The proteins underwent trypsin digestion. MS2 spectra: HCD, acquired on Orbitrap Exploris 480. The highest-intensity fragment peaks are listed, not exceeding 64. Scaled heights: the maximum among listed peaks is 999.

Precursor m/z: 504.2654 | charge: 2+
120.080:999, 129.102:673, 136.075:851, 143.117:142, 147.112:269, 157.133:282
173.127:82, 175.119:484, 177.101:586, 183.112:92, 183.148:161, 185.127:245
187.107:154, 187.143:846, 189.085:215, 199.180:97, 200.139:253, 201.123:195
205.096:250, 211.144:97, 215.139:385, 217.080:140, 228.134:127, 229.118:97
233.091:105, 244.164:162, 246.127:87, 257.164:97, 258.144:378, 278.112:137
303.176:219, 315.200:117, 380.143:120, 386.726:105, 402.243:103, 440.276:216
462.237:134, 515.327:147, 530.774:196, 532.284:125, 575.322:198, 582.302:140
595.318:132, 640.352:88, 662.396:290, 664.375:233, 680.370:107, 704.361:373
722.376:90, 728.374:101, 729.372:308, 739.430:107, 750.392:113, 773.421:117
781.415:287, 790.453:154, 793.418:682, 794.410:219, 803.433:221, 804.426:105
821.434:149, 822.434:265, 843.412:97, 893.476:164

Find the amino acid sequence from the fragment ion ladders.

The 2+ precursor at m/z 504.2654 corresponds to a neutral mass of 1006.516 Da.

Reading the y ions from the C-terminus, with water plus a proton (19.018) as the start:
y1 147.112: +128.094 = K
y2 244.164: +97.052 = P
y3 315.200: +71.036 = A
y4 462.237: +147.037 = M(+15.99)
y5 575.322: +113.085 = L/I
y6 704.361: +129.039 = E
y7 803.433: +99.072 = V
Step from the final y ion to the whole peptide (MH+): 204.09 = a gap consistent with F + G

Combined: [gap 204.09]VELM(ox)APK. These steps give only the mass of each gap. Leu and Ile weigh the same, so both are written L.

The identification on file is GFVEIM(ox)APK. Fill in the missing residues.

The gap of 204.09 is GF, calculated 204.090.
Total: 1006.516 Da calculated, 1006.516 Da from the precursor.

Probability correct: 99%
Annotated peaks:
120.080,imm(F)
129.102,y1-18
147.112,y1
177.101,a2
205.096,b2
244.164,y2
315.200,y3
462.237,y4
575.322,y5
704.361,y6
739.430,y7-64
803.433,y7
843.412,b8-18